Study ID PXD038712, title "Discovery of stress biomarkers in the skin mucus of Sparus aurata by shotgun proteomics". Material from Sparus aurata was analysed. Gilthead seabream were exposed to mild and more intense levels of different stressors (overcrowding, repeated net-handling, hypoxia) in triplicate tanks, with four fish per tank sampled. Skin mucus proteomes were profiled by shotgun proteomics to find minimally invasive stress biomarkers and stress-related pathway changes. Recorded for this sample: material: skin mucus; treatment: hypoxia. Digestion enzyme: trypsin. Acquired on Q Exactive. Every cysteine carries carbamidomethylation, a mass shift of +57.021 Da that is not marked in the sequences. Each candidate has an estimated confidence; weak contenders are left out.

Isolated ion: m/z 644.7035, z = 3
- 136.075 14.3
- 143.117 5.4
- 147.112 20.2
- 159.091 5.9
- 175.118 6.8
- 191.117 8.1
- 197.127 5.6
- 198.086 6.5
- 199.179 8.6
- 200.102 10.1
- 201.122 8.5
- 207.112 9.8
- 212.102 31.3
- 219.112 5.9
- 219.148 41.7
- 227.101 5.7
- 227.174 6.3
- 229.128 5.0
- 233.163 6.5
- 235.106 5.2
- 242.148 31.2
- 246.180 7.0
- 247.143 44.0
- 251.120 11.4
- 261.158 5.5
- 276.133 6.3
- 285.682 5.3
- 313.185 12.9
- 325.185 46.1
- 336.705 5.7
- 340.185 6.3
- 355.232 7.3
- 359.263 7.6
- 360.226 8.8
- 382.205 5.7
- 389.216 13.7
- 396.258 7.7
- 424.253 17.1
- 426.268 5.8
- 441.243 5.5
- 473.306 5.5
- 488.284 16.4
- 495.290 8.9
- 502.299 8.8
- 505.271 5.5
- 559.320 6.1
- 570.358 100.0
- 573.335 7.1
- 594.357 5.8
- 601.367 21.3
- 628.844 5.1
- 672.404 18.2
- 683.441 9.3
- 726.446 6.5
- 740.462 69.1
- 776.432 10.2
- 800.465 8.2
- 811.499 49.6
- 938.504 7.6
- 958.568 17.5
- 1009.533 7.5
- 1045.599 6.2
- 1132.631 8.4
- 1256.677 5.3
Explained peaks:
| m/z | ion |
|---|---|
| 147.11 | y(1) |
| 246.18 | y(2) |
| 359.26 | y(3) |
| 473.31 | y(4) |
| 570.36 | y(5) |
| 285.68 | y(5)^2+ |
| 683.44 | y(6) |
| 740.46 | y(7) |
| 811.50 | y(8) |
| 958.57 | y(9) |
| 1045.60 | y(10) |
| 1132.63 | y(11) |
| 247.14 | b(2) |
| 360.23 | b(3) |
| 488.28 | b(4) |
| 601.37 | b(5) |
| 672.40 | b(6) |
| 800.47 | b(7) |
| 219.15 | a(2) |
| 191.12 | internal FA-CO |
| 200.10 | internal AQ |
| 207.11 | internal SF-CO |
| 212.10 | internal PN |
| 219.11 | internal FA |
| 233.16 | internal FI-CO |
| 235.11 | internal SF |
| 242.15 | internal IQ |
| 261.16 | internal FI |
| 276.13 | internal FAG |
| 313.19 | internal QLA |
| 325.19 | internal LPN |
| 355.23 | internal IQL |
| 382.21 | internal GLPN |
| 389.22 | internal FIQ |
| 424.25 | internal PNLV |
| 426.27 | internal IQLA |
| 441.24 | internal QLAQ |
| 502.30 | internal FIQL |
Call: VFIQLAQSSFAGLPNLVK
How sure: 99%
Modifications: none; Precursor error: +0.3 ppm; Share of listed intensity explained: 79%; Bond coverage: 16 of 17; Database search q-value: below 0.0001; Neutral mass: 1931.089 Da